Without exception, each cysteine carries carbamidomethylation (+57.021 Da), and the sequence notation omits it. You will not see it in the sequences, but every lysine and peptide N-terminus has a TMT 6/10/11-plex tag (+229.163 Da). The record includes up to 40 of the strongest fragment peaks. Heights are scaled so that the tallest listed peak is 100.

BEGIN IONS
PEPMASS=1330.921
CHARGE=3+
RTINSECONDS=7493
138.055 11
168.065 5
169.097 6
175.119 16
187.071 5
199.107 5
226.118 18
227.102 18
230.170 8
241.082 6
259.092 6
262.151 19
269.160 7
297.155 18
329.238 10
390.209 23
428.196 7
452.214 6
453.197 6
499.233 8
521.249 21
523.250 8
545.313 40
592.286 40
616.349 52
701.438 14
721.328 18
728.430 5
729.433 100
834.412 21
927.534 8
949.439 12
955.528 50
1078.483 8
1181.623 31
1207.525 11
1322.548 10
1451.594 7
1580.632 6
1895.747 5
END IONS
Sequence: VTDALPEPEPAGAMAASEEGEEEEDEEDLEAMQSR
Conf.: confident
Modified residues: only the fixed ones | Bonds covered: 20 of 34 | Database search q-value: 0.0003 | Protein: Charged multivesicular body protein 3 (Chmp3, Q9CQ10)
Fragment ions: 169.097 (int PA), 175.119 (y1), 187.071 (int DA), 199.107 (int PE-CO), 226.118 (int PAG), 227.102 (int PE), 230.170 (cleaved tag), 241.082 (int EE-H2O), 259.092 (int EE), 262.151 (y2), 297.155 (int PAGA), 329.238 (b1), 390.209 (y3), 428.196 (int PAGAM), 452.214 (int PEPAG), 453.197 (int PEPE), 499.233 (int PAGAMA), 521.249 (y4), 523.250 (int PEPAGA), 545.313 (b3), 592.286 (y5), 616.349 (b4), 701.438 (a5), 721.328 (y6), 729.433 (b5), 834.412 (y7), 927.534 (a7), 949.439 (y8), 955.528 (b7), 1078.483 (y9), 1181.623 (b9), 1207.525 (y10), 1322.548 (y11), 1451.594 (y12), 1580.632 (y13), 1895.747 (y16)

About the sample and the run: Sample origin: Mus musculus. Conditions of this sample: material: primary lung fibroblasts; tmt channels: control, hypoosmotic, hyperosmotic, low temperature, high temperature (duplicates) mixed in one run. Protein cleavage by trypsin. Fragmentation was carried out by HCD, with Q Exactive as the instrument.